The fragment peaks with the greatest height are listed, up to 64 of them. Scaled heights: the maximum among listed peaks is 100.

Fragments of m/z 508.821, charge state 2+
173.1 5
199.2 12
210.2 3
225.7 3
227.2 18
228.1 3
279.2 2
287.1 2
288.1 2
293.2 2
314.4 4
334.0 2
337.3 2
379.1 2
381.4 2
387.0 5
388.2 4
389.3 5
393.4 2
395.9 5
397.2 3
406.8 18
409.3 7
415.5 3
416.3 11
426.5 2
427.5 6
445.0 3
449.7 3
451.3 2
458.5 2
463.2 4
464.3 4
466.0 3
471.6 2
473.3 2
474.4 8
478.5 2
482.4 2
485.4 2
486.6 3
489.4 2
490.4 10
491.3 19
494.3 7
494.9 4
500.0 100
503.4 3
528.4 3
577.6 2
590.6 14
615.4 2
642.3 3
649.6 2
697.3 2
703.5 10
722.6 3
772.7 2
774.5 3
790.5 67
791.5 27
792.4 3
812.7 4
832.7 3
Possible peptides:
* LLSLTTQLK | 0.99
Molecular formula: C46H85N11O14
Calculated monoisotopic mass: 1015.6277 Da
Bonds covered: 4 of 8
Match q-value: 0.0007
Stretches of unproven order: T6-K9
Annotated peaks:
173.1 5 unknown
199.2 12 a(2)
210.2 3 unknown
225.7 3 unknown
227.2 18 b(2)
228.1 3 unknown
279.2 2 unknown
287.1 2 unknown
288.1 2 unknown
293.2 2 unknown
314.4 4 b(3)
334.0 2 unknown
337.3 2 unknown
379.1 2 unknown
381.4 2 unknown
387.0 5 unknown
388.2 4 unknown
389.3 5 unknown
393.4 2 unknown
395.9 5 unknown
397.2 3 unknown
406.8 18 unknown
409.3 7 b(4)-H2O
415.5 3 unknown
416.3 11 unknown
426.5 2 unknown
427.5 6 b(4)
445.0 3 unknown
449.7 3 unknown
451.3 2 unknown
458.5 2 unknown
463.2 4 unknown
464.3 4 unknown
466.0 3 unknown
471.6 2 unknown
473.3 2 unknown
474.4 8 unknown
478.5 2 unknown
482.4 2 unknown
485.4 2 unknown
486.6 3 unknown
489.4 2 y(4)
490.4 10 unknown
491.3 19 unknown
494.3 7 unknown
494.9 4 unknown
500.0 100 precursor-H2O++
503.4 3 unknown
528.4 3 b(5)
577.6 2 unknown
590.6 14 y(5)
615.4 2 unknown
642.3 3 unknown
649.6 2 unknown
697.3 2 unknown
703.5 10 y(6)
722.6 3 unknown
772.7 2 unknown
774.5 3 unknown
790.5 67 y(7)
791.5 27 y(7) M+1
792.4 3 unknown
812.7 4 unknown
832.7 3 unknown

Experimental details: The sample is from Canis lupus familiaris. The sample: treatment: GST-galectin 8 pull-down; extract: apical biotinylation and two-step affinity purification. Protease: trypsin. Instrument and fragmentation method: LTQ Orbitrap Elite, CID. Fragment tolerance: 0.5 m/z.